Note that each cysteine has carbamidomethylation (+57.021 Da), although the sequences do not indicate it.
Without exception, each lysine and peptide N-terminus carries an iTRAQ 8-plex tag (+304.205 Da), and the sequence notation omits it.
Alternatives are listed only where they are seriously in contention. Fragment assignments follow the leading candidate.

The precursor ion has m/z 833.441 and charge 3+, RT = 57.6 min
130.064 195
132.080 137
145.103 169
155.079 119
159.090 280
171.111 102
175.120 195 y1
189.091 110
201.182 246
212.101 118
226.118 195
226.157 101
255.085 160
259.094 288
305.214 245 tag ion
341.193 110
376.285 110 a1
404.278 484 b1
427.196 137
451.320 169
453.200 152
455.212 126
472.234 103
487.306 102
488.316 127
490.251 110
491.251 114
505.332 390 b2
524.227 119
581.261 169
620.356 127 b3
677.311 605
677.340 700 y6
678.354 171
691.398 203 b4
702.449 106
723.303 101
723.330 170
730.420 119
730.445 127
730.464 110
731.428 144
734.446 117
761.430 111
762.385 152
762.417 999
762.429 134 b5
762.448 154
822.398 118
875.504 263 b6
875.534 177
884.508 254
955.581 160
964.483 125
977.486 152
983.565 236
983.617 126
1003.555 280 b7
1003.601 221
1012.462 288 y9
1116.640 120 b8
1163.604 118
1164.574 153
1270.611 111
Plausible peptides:
1. VTDAAIQLLGSLGYDPNYGAR (near certain, 99%)
Modifications: only the fixed ones | Theoretical neutral mass: 2497.3120 Da | Share of listed intensity explained: 28% | Cleavages seen: 11 of 20 | Neutral mass: 2497.301 Da | Residues whose order the peaks leave open: L9-L12, G13-D15, P16-A20

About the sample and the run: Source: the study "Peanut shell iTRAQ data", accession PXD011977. Sample from Arachis hypogaea. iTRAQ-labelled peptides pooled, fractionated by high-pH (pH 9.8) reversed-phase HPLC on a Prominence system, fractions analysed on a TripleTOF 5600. Sample details: run type: fraction series; material: shell; extract: high-pH reversed-phase peptide fraction; itraq channels: mixed treatment conditions. Proteins were proteolysed with trypsin. Spectrometer: TripleTOF 5600.